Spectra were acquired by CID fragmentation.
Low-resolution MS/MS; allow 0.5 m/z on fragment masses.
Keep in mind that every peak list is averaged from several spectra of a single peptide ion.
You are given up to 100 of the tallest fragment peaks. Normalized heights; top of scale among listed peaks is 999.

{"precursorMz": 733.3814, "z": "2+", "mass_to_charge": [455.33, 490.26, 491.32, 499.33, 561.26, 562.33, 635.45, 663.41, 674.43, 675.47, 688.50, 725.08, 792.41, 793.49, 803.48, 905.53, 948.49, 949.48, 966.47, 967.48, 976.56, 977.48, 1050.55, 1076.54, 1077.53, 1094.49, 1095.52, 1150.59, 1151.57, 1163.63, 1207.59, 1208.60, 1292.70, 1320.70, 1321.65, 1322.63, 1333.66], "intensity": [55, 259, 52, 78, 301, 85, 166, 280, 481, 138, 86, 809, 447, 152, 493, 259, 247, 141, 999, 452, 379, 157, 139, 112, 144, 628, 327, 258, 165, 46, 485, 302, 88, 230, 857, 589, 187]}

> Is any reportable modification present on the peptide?
Yes, report an iTRAQ 4-plex tag on the N-terminus.

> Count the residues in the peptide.
Length: 10 residues.

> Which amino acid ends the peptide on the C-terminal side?
Arginine (R).

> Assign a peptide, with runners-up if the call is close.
{"(itraq4)-NIQYELAWER": "high, 99%"}

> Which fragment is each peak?
y3: 490.26
y3 isotope: 491.32
y4: 561.26
y4 isotope: 562.33
a4: 635.45
b4: 663.41
y5: 674.43
y5 isotope: 675.47
b5: 792.41
b5 isotope: 793.49
y6: 803.48
b6: 905.53
y7-H2O: 948.49
y7: 966.47
y7 isotope: 967.48
b7: 976.56
b7 isotope: 977.48
y8-H2O: 1076.54
y8-NH3: 1077.53
y8: 1094.49
y8 isotope: 1095.52
y9: 1207.59
y9 isotope: 1208.60

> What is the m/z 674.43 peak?
For m/z 674.43, the assignment is y5: the last 5 residues (LAWER), charge 1+.

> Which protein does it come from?
Small ribosomal subunit protein bS1c (RPS1, Q93VC7), residues 170 to 179.